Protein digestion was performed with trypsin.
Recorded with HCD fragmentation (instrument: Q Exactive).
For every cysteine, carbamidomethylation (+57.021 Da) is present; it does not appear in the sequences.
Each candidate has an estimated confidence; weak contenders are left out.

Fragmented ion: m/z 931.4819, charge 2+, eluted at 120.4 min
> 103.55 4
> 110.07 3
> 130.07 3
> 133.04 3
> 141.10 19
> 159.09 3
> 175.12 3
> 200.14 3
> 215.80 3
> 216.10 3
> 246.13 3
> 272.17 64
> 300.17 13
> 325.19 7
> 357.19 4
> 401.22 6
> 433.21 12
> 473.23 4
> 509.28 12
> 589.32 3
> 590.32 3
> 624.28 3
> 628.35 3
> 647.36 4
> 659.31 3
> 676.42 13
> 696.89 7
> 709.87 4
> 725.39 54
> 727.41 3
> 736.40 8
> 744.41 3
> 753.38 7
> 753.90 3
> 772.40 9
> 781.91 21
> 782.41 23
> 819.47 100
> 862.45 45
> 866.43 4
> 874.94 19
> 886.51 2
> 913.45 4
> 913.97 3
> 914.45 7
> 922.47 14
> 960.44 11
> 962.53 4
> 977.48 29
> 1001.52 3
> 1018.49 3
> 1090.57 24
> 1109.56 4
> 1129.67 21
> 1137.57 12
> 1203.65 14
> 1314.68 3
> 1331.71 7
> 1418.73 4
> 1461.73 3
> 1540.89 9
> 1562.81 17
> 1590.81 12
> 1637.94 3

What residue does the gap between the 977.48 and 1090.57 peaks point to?
The match is leucine or isoleucine (L/I): gap 113.09, residue mass 113.08.

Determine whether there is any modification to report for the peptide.
No, none.

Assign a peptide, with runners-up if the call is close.
#1 IWGSSQLIDHPNLEPR (prob. 99%)

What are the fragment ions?
272.17 [y2] | 725.39 [y6] | 862.45 [y7] | 977.48 [y8] | 1090.57 [y9] | 782.41 [y14^2+ 13C] | 781.91 [y14^2+] | 874.94 [y15^2+] | 1562.81 [y14] | 1203.65 [y10] | 922.47 [precursor-18^2+] | 300.17 [b2] | 1590.81 [b14] | 1137.57 [b10] | 960.44 [y8-17] | 772.40 [b7] | 1331.71 [y11] | 325.19 [int(PNL)] | 753.38 [y13^2+] | 401.22 [y3] | 1418.73 [y12] | 866.43 [y15-17^2+] | 709.87 [y12^2+] | 357.19 [b3] | 159.09 [imm W] | 659.31 [b6] | 175.12 [y1] | 1314.68 [y11-17] | 1461.73 [b13] | 744.41 [a7] | 628.35 [y5] | 110.07 [imm H] | 216.10 [int(SQ)]